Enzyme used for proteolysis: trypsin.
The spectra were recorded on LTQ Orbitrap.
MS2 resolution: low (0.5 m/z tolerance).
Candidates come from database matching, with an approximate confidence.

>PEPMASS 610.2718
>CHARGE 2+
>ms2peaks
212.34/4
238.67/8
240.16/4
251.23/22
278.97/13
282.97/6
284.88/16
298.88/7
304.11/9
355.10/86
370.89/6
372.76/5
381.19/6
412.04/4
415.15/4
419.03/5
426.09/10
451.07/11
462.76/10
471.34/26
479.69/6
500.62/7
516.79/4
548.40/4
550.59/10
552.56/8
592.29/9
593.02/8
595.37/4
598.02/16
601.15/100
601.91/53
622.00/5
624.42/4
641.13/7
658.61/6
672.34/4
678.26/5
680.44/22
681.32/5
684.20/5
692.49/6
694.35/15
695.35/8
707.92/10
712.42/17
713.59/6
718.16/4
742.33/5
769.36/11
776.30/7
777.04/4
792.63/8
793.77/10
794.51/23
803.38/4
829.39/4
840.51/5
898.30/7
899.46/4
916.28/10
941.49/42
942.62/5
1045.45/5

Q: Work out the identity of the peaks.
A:
ion	m/z
y2	304.11
y3	451.07
y6	680.44
y7	794.51
y8	941.49
y8 2+	471.34
b2	278.97
b3	426.09
b5	641.13
b6	712.42
b7	769.36
b8	916.28
b9	1045.45
y7-H2O	776.30
b6-H2O	694.35
b8-H2O	898.30
a2	251.23
parent-H2O 2+	601.15
y6 13C	681.32
b6 13C	713.59
y8 13C	942.62

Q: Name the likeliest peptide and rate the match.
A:
1. DYFNTAGFER: 99%

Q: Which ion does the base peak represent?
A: Ion parent-H2O 2+ is the peak at m/z 601.15: the whole peptide after loss of water.

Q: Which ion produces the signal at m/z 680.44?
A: m/z 680.44 represents y6, namely the last 6 residues (TAGFER), charge 1+.

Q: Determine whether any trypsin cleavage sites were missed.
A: No missed sites.